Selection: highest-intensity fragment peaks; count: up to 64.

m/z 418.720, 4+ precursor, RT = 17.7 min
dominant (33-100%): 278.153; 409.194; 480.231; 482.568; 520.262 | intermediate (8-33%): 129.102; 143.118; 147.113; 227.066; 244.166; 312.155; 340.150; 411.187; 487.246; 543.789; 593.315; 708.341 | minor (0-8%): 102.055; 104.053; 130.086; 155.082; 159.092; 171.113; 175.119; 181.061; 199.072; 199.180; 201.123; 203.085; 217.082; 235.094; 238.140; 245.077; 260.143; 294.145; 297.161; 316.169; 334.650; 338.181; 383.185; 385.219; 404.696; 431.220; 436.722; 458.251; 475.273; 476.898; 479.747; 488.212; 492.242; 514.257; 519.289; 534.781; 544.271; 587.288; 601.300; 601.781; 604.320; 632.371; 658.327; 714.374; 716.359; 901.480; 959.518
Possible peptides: {"LLSRDEPWAESGRR": 0.99}
Modified residues: none
Molecular formula: C71H114N24O23
Calculated monoisotopic mass: 1670.8489 Da
Intensity explained: 27%
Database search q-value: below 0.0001
Measured neutral mass: 1670.851 Da
Order taken from the database: S3-R4, G12-R13
Matched peaks: 175.119 y1, 130.086 y3+++, 475.273 y4, 238.140 y4++, 604.320 y5, 338.181 y6++, 431.220 y7++, 479.747 y8++, 544.271 y9++, 601.781 y10++, 482.568 y12+++, 520.262 y13+++, 714.374 b6, 534.781 b9++, 458.251 y4-NH3, 587.288 y5-NH3, 294.145 y5-NH3++, 658.327 y6-NH3, 199.180 a2, 488.212 SRDE internal, 102.055 imm E, 159.092 imm W
Probable co-eluting peptide: EDIAMMK (2+), giving 147.113 y1, 245.077 b2, 278.153 y2, 409.194 y3, 480.231 y4, 593.315 y5, 708.341 y6

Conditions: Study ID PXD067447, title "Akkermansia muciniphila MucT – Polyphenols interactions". Organism: Akkermansia muciniphila ATCC BAA-835. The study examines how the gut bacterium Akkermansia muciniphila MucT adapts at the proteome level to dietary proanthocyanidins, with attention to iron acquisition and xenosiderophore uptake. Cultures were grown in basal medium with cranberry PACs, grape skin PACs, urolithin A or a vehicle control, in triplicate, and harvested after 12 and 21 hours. Recorded for this sample: strain: MucT (ATCC BAA-835); material: cells; medium: basal medium; treatment: vehicle control; time: 21 h. Digestion protease: trypsin. Instrument used: Orbitrap Exploris 480. Fragmentation used: HCD.